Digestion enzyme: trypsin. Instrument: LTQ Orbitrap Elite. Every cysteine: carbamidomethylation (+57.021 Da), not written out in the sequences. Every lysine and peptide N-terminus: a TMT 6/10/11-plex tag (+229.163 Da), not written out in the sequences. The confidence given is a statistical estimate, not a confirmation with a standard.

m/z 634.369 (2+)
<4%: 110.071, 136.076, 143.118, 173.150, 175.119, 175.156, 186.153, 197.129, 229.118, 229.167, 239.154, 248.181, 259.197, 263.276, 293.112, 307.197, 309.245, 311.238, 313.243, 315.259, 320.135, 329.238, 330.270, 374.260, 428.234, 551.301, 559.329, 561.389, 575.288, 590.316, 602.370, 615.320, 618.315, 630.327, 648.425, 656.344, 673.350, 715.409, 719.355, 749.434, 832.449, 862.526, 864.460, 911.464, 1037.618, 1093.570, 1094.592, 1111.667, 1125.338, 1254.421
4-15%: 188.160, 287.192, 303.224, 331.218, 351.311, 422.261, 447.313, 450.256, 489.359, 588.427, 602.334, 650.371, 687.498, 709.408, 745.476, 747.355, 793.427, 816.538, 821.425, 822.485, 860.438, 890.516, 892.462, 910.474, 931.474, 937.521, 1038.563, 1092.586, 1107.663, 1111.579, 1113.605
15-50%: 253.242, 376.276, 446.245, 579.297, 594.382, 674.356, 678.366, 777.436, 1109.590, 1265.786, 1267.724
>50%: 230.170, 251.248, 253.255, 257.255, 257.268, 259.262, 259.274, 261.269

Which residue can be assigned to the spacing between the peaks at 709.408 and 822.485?
The separation is 113.077, consistent with leucine or isoleucine (L/I) at residue mass 113.084.

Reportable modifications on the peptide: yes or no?
The answer is no.

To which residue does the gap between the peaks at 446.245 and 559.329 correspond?
The observed gap, 113.084, agrees with the residue mass of leucine or isoleucine (L/I), 113.084.

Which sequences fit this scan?
TDLDFAK
Match confidence: 0.99
Other candidates: none in contention

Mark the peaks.
230.170 -> cleaved tag | 303.224 -> a1 | 331.218 -> b1 | 376.276 -> y1 | 428.234 -> b2-H2O | 446.245 -> b2 | 447.313 -> y2 | 559.329 -> b3 | 594.382 -> y3 | 656.344 -> b4-H2O | 674.356 -> b4 | 709.408 -> y4 | 793.427 -> a5 | 821.425 -> b5 | 822.485 -> y5 | 892.462 -> b6 | 937.521 -> y6 | 1267.724 -> precursor
Apparently also in the isolation window: GYEVVLK, charge 2, m/z 633.40; its peaks: 450.256 -> b2 | 489.359 -> y2 | 579.297 -> b3 | 588.427 -> y3 | 678.366 -> b4 | 687.498 -> y4 | 777.436 -> b5 | 816.538 -> y5 | 890.516 -> b6